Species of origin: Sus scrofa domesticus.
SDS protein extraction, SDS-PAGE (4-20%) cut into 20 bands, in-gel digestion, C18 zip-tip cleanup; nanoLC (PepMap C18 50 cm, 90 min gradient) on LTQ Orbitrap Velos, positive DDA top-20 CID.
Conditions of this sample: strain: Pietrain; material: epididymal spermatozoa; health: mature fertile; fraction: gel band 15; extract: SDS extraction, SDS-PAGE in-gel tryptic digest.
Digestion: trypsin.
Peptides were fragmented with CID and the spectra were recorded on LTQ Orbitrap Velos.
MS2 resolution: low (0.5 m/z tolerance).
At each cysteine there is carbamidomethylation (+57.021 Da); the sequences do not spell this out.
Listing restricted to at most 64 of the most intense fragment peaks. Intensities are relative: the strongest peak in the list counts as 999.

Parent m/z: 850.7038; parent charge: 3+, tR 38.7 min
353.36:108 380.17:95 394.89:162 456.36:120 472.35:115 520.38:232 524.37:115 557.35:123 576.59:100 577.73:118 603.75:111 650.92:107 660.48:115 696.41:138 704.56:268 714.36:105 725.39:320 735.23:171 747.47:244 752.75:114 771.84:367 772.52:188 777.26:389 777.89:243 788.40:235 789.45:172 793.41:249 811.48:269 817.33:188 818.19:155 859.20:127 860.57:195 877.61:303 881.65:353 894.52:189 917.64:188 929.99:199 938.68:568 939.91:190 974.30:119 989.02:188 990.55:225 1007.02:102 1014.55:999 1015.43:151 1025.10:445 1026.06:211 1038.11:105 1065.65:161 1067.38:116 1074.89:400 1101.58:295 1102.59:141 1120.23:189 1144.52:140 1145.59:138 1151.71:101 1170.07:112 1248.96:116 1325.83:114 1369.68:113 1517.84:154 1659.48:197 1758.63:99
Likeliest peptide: YQNLENDEDGAQASPEPDGGVSTR with an M+1 precursor (35%); else YQN(+0.98)LENDEDGAQASPEPDGGVSTR (25%); else YQ(+0.98)NLENDEDGAQASPEPDGGVSTR (20%); else YQNLEN(+0.98)DEDGAQASPEPDGGVSTR (10%); else another sequence or form (10%)
Observed mass: 2549.090 Da (M+1 peak)
Identified fragments, assuming the first:
576.59	y6
788.40	y8
394.89	y8^2+
917.64	y9
1014.55	y10
1101.58	y11
650.92	y13^2+
772.52	y16^2+
894.52	y18^2+
877.61	b7
817.33	b15^2+
881.65	b16^2+
929.99	b17^2+
1007.02	b19-H2O^2+ or y20-H2O^2+
1015.43	y10 isotope
1102.59	y11 isotope